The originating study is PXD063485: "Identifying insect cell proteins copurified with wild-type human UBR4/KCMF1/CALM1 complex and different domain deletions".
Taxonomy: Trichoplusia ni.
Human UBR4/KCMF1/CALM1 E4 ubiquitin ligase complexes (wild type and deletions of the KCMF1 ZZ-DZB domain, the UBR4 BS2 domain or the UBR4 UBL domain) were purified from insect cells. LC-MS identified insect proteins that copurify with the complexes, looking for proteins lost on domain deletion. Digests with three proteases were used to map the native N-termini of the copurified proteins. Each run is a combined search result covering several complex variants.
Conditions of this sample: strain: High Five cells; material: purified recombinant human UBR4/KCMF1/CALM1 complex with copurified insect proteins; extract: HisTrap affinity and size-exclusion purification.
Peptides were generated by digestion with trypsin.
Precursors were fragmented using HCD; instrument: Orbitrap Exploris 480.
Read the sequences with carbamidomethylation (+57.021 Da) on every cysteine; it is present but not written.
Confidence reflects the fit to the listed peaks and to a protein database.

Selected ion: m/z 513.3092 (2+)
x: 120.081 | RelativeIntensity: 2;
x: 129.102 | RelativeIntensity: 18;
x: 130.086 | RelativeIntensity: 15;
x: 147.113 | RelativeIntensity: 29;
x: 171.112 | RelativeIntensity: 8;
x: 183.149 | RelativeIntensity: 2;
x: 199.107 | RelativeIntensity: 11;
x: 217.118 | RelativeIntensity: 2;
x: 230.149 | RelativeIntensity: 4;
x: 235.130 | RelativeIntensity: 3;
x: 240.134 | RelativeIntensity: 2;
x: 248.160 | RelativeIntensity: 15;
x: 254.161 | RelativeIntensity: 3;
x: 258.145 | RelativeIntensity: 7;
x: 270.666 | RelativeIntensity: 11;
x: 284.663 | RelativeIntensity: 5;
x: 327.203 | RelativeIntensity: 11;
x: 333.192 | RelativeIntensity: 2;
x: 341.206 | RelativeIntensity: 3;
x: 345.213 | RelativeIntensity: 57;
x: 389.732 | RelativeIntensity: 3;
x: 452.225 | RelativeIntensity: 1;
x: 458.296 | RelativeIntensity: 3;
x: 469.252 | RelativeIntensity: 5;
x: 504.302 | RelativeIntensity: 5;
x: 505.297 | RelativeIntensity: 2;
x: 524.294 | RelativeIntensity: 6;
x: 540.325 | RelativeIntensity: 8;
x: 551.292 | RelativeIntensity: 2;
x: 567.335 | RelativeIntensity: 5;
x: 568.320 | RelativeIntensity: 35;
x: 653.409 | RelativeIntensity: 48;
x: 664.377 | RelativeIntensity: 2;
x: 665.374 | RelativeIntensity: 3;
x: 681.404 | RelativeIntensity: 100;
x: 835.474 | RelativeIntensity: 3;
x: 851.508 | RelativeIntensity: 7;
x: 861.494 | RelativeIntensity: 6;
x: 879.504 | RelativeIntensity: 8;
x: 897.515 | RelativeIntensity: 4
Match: PRNTVIPTK
Est. probability: 0.99
Modified residues: none
Formula: C45H80N14O13
Mass error: +0.9 ppm
Backbone bonds with an ion: 6 of 8
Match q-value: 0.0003
Peptide ends: one end was not made by the enzyme
Order not fixed by the main ion series: P1-R2, N3-T4
Ions assigned: 129.10 = y1-H2O, 130.09 = y1-NH3, 147.11 = y1, 171.11 = internal-PT-CO, 199.11 = internal-PT, 230.15 = y2-H2O, 235.13 = b4^2+, 248.16 = y2, 254.16 = b2, 284.66 = b5^2+, 327.20 = y3-H2O, 341.21 = b6^2+, 345.21 = y3, 389.73 = b7^2+, 452.23 = b4-NH3, 458.30 = y4, 469.25 = b4, 504.30 = parent-H2O^2+, 540.33 = a5, 551.29 = b5-NH3, 568.32 = b5, 653.41 = a6, 664.38 = b6-NH3, 681.40 = b6, 851.51 = a8, 861.49 = b8-H2O, 879.50 = b8